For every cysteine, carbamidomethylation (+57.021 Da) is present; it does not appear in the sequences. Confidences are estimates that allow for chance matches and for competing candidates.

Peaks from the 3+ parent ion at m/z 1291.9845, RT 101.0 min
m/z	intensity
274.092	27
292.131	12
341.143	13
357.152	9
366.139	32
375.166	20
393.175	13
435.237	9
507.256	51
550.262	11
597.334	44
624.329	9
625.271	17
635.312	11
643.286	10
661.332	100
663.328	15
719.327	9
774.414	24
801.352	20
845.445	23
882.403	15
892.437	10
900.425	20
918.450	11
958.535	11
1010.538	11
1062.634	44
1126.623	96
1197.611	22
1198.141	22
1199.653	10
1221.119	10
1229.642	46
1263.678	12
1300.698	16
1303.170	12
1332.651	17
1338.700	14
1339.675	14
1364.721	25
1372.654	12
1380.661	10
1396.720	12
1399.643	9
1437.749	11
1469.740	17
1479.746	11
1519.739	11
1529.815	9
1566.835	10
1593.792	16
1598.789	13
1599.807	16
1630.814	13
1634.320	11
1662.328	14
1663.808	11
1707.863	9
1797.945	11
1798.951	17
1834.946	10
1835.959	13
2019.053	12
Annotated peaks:
ion	m/z
y3+	435.237
y5+	661.332
y6+	774.414
y7+	845.445
y8+	958.535
y10+	1126.623
y11+	1263.678
y12+	1364.721
y13+	1479.746
y14+	1593.792
y16+	1834.946
y18+	2019.053
y22++	1229.642
y23++	1303.170
y24++	1338.700
y26++	1469.740
y31++	1662.328
b3+	292.131
b4+	393.175
y5-CH4SO+	597.334
y22-NH3++	1221.119
b4-H2O+	375.166
b18-H2O++	918.450
internal-PDQ	341.143
internal-PDQVAI	624.329
y16+ isotope	1835.959
Interpretation: FGSTRGAGTVFDAFPDQVAIQLNDTHPALAIPELM[Oxidation]R with an M+2 precursor - secure, 98%
PTMs: oxidation on M35
Share of listed intensity explained: 50%
Bond coverage: 19 of 35
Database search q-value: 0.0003
Species: Homo sapiens
Precursor neutral mass: 3872.932 Da (M+2 peak)
Residues whose order the peaks leave open: F1-S3, G6-V10, F11-D12, P15-V18, A19-I20, Q21-L22, P27-A28, P32-E33, L34-R36

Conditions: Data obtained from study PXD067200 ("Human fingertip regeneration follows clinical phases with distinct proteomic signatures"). The sample under study is from Homo sapiens. Sample details: material: wound fluid; clinical group: fingertip amputation wound; treatment: silicone finger cap. Digestion: trypsin. Measurements were performed with Q Exactive HF as the instrument.